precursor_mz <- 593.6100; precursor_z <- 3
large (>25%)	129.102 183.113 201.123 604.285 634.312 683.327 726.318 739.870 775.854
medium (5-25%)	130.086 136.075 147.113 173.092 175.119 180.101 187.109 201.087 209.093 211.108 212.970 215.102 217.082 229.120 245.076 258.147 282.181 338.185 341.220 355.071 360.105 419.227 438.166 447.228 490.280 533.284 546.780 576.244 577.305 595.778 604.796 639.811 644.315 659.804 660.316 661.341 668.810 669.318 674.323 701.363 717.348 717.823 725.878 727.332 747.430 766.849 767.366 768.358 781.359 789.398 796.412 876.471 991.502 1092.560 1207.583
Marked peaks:
  147.113 y1 +K
  490.280 y4 +ETL
  747.430 y6 +EK
  876.471 y7 +E
  991.502 y8 +D
  1092.560 y9 +T
  546.780 y9++
  1207.583 y10 +D
  604.285 y10++
  668.810 y11++ +E
  726.318 y12++ +D
  775.854 y13++ +V
  229.120 b2 +EV
  129.102 y1-H2O
  130.086 y1-NH3
  595.778 y10-NH3++
  659.804 y11-H2O++
  717.823 y12-NH3++
  766.849 y13-H2O++
  211.108 b2-H2O
  201.123 a2
  187.109 int(VD-CO)
  215.102 int(VD)
  217.082 int(DT)
  245.076 int(DE)
  258.147 int(EK)
  360.105 int(DED)
Interpretation: EVVDEDTDEEKETLK
Probability: 99%
PTMs: none
Monoisotopic mass: 1777.8105 Da
Cleavages seen: 10 of 14
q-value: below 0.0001
Source protein: Rab GTPase-activating protein 1 (RABGAP1, F1N746)
Position in protein: 990-1004
Species: Bos taurus
Measured neutral mass: 1777.808 Da
Order not shown by the fragments: E1-V2, E10-K11, E12-L14

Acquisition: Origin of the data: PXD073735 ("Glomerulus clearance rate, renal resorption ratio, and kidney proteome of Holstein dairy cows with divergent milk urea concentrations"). Species: Bos taurus. Sample details: strain: German Holstein; material: kidney cortex and medulla; medium: total mixed ration, 15% crude protein. The digest was prepared with trypsin. For these measurements the instrument was Q Exactive HF.